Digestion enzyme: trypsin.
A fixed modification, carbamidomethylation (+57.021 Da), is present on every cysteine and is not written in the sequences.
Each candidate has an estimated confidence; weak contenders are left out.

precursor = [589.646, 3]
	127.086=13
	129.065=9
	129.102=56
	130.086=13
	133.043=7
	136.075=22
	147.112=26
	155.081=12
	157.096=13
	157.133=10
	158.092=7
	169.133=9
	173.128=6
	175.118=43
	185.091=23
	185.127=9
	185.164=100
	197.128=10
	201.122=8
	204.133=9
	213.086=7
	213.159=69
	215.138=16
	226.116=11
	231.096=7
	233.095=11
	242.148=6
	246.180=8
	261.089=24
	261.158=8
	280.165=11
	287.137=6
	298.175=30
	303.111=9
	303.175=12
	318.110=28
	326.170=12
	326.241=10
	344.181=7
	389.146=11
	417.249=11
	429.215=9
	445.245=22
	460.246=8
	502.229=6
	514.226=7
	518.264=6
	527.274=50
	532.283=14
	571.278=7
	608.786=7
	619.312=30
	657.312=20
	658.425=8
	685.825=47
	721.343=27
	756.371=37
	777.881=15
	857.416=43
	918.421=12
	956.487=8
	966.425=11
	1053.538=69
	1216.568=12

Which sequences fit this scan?
VILAGPM(+31.99)PVTHSSAAQR (90%)

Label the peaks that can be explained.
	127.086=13 int. GP-CO
	129.065=9 int. AG
	129.102=56 ?
	130.086=13 ?
	133.043=7 ?
	136.075=22 ?
	147.112=26 ?
	155.081=12 int. GP
	157.096=13 ?
	157.133=10 int. LA-CO
	158.092=7 y1-NH3
	169.133=9 int. PV-CO
	173.128=6 int. VT-CO
	175.118=43 y1
	185.091=23 ?
	185.127=9 int. LA
	185.164=100 a2
	197.128=10 int. PV
	201.122=8 int. VT
	204.133=9 ?
	213.086=7 ?
	213.159=69 b2
	215.138=16 ?
	226.116=11 int. AGP
	231.096=7 ?
	233.095=11 int. PM(+31.99)-CO
	242.148=6 int. LAG
	246.180=8 ?
	261.089=24 int. PM(+31.99)
	261.158=8 ?
	280.165=11 int. PVT-H2O
	287.137=6 ?
	298.175=30 int. PVT
	303.111=9 ?
	303.175=12 y2
	318.110=28 int. GPM(+31.99)
	326.170=12 ?
	326.241=10 b3
	344.181=7 ?
	389.146=11 int. AGPM(+31.99)
	417.249=11 ?
	429.215=9 y8++
	445.245=22 y4
	460.246=8 ?
	502.229=6 ?
	514.226=7 ?
	518.264=6 y10-H2O++
	527.274=50 y10++
	532.283=14 y5
	571.278=7 ?
	608.786=7 y11++
	619.312=30 y6
	657.312=20 y12++
	658.425=8 ?
	685.825=47 y13++
	721.343=27 y14++
	756.371=37 y7
	777.881=15 y15++
	857.416=43 y8
	918.421=12 ?
	956.487=8 y9
	966.425=11 ?
	1053.538=69 y10
	1216.568=12 y11

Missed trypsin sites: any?
None.

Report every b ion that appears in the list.
b2 and b3.

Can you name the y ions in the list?
y1, y2, y4, y5, y6, y7, y8, y9, y10, y11, y12, y13, y14 and y15.